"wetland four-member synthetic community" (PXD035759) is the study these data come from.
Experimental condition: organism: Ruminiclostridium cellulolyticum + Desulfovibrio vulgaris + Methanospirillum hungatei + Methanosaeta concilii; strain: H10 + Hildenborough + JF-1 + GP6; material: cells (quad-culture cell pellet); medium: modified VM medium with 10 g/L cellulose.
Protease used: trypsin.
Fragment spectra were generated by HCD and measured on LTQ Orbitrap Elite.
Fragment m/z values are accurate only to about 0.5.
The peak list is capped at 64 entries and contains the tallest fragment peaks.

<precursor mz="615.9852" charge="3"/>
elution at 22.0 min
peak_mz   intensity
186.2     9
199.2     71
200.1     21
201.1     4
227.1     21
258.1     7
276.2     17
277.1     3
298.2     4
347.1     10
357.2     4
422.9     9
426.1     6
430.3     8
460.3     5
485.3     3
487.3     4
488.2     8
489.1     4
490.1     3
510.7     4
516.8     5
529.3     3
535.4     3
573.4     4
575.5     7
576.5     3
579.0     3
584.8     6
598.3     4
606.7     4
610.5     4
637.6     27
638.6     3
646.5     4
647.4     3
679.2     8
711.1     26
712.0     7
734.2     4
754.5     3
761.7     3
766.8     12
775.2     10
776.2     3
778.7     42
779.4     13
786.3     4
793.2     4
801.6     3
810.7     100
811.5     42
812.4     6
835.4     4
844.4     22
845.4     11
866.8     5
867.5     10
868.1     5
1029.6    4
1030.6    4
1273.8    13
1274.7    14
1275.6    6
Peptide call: LIAQM(ox)PFGKPTASPDEK [very high]
Monoisotopic mass: 1844.9342 Da | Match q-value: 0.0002 | From protein: Nitroreductase (Ccel_2494, B8I657) | Protein's organism: Ruminiclostridium cellulolyticum | Precursor neutral mass: 1844.934 Da | Residues the ladder does not order: P6-F7, G8-K9, P10-S13, P14-D15, E16-K17
Matched peaks: a2+ = 199.2, b2+ = 227.1, y2-H2O+ = 258.1, y2+ = 276.2, b3+ = 298.2, y8++ = 422.9, y4+ = 488.2, b5+ = 573.4, y12++ = 637.6, y13++ = 711.1, y14++ = 775.2, y15++ = 810.7, y8+ = 844.4, y8+ isotope = 845.4, y10+ = 1029.6, y12+ = 1273.8